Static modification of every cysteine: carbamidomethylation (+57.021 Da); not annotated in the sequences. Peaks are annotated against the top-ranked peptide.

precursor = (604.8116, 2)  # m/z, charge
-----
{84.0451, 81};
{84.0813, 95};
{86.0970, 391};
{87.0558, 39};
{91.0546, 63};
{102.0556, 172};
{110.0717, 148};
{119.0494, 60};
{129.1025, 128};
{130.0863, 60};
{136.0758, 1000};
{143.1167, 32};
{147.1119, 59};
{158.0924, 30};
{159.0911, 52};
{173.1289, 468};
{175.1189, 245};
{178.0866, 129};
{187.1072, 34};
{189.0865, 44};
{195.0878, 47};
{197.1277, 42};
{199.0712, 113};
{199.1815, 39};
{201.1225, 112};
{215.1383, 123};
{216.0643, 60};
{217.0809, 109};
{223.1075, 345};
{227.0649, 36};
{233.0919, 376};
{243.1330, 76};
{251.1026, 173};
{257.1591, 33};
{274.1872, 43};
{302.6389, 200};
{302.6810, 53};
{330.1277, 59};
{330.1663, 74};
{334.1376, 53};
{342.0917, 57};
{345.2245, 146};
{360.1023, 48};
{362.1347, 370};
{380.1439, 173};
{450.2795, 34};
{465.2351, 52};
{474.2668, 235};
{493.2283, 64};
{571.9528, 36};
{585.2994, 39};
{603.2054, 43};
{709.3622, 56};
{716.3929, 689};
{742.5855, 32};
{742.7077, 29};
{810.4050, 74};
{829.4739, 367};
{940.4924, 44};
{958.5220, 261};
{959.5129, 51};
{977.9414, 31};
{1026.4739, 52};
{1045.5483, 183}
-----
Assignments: y1 +R (175.12) | y2 +V (274.19) | y3 +A (345.22) | y4 +E (474.27) | y6 +IE (716.39) | y7 +I (829.47) | y8 +E (958.52) | y9 +S (1045.55) | b2 +YS (251.10) | b3 +E (380.14) | b4 +I (493.23) | y1-NH3 (158.09) | y2-NH3 (257.16) | y5-H2O (585.30) | b2-H2O (233.09) | b3-H2O (362.13) | a2 (223.11) | a4 (465.24) | int. SE-CO (189.09) | int. SE-H2O (199.07) | int. EI-CO (215.14) | int. SE (217.08) | int. EI (243.13) | int. EEA (330.13) | immonium E-H2O (84.05) | immonium L/I (86.10) | immonium E (102.06) | immonium Y (136.08)
Match: YSEIIEEAVR
Match probability: 0.99
Modified residues: none; Formula: C53H85N13O19; Error: +0.1 ppm; Intensity explained: 69%; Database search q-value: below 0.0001; Species: Echinococcus multilocularis
Further peaks fit a co-eluting peptide: SLEDDVESETSGDFKR [z=3] - b2 (201.12) | b3 (330.17) | y3 (450.28) | y6 (709.36) | y7 (810.41)

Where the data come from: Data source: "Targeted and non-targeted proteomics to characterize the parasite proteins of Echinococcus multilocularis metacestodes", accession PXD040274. Sampled organism(s): Echinococcus multilocularis. Conditions of this sample: material: metacestode vesicle tissue; method: nanoLC C18, Q Exactive, data-dependent label-free. Digestion was done with trypsin. Fragmented by HCD.